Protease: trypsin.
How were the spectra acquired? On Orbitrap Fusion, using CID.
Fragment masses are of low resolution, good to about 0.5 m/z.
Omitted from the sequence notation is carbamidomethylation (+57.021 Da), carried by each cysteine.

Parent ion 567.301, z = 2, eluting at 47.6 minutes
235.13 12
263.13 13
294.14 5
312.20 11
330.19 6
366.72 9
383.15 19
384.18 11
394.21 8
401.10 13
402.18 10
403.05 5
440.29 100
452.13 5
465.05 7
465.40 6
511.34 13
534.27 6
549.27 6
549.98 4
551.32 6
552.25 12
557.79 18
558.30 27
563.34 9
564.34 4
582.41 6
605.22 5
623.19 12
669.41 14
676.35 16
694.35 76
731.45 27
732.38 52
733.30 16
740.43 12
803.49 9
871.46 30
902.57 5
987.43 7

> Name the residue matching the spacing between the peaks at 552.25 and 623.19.
Difference 70.94, in line with alanine (A) (residue mass 71.04).

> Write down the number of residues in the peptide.
A total of 11 residues.

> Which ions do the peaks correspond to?
440.29 -> y4 | 511.34 -> y5 | 582.41 -> y6 | 669.41 -> y7 | 740.43 -> y8 | 871.46 -> y9 | 263.13 -> b2 | 394.21 -> b3 | 465.40 -> b4 | 552.25 -> b5 | 623.19 -> b6 | 694.35 -> b7 | 987.43 -> b10 | 534.27 -> b5-H2O | 605.22 -> b6-H2O | 676.35 -> b7-H2O | 235.13 -> a2 | 558.30 -> precursor-H2O++

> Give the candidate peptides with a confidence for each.
VYMASAAPPVK
Match probability: 99%